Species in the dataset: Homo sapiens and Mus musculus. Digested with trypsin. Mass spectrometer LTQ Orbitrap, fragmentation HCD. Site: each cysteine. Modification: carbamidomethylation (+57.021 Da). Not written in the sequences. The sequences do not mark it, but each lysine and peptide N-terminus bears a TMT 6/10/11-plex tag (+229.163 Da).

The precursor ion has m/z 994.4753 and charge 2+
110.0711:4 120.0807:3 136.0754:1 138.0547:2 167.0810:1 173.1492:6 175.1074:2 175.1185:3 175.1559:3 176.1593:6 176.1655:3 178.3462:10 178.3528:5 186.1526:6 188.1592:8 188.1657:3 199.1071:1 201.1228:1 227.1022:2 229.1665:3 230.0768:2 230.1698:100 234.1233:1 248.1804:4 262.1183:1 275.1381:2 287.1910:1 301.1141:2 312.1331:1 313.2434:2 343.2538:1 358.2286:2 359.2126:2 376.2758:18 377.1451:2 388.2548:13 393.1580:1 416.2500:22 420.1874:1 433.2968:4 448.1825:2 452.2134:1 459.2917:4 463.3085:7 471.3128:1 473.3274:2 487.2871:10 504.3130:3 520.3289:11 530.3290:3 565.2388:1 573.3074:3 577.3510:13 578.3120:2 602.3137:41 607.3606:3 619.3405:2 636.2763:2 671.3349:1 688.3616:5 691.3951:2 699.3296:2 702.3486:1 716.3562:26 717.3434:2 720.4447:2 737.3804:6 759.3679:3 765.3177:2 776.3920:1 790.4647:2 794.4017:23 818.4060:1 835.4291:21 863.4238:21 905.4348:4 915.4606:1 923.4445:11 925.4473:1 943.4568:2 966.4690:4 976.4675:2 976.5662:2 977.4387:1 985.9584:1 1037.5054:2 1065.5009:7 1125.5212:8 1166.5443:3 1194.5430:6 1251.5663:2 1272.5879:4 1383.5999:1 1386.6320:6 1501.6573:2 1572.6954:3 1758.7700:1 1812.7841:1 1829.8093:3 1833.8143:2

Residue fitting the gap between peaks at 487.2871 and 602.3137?
The spacing comes out at 115.0266. That corresponds to aspartate (D), residue mass 115.0269.

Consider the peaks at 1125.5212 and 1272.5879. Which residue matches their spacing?
The observed gap, 147.0667, agrees with the residue mass of phenylalanine (F), 147.0684.

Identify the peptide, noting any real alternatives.
WADNFMAEGCGGSK
Reliability: 0.99

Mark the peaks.
| m/z | ion |
|---|---|
| 230.1698 | whole tag |
| 602.3137 | b3 |
| 716.3562 | b4 |
| 794.4017 | y6 |
| 416.2500 | b1 |
| 863.4238 | b5 |
| 835.4291 | a5 |
| 376.2758 | y1 |
| 577.3510 | y4 |
| 388.2548 | a1 |
| 923.4445 | y7 |
| 520.3289 | y3 |
| 487.2871 | b2 |
| 1125.5212 | y9 |
| 463.3085 | y2 |
| 1065.5009 | b7 |
| 737.3804 | y5 |
| 1194.5430 | b8 |
| 1386.6320 | y11 |
| 688.3616 | a4 |
| 1272.5879 | y10 |
| 905.4348 | y7-H2O |
| 459.2917 | a2 |
| 120.0807 | imm. F |
| 1572.6954 | y13 |
| 1166.5443 | a8 |
| 301.1141 | int. ADN |
| 1251.5663 | b9 |
| 1501.6573 | y12 |
| 1037.5054 | a7 |
| 448.1825 | int. ADNF |
| 230.0768 | int. DN |
| 377.1451 | int. DNF |
| 699.3296 | b4-NH3 |
| 234.1233 | int. NF-CO |
| 776.3920 | y6-H2O |
| 977.4387 | b6-NH3 |
| 985.9584 | prec-NH3++ |
| 393.1580 | int. NFM |
| 262.1183 | int. NF |

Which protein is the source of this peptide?
Solute carrier family 35 member F6 (SLC35F6, Q8N357, Homo sapiens), residues 27 to 40.

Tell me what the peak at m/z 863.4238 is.
Ion b5 is the peak at m/z 863.4238: the first 5 residues (WADNF), charge 1+.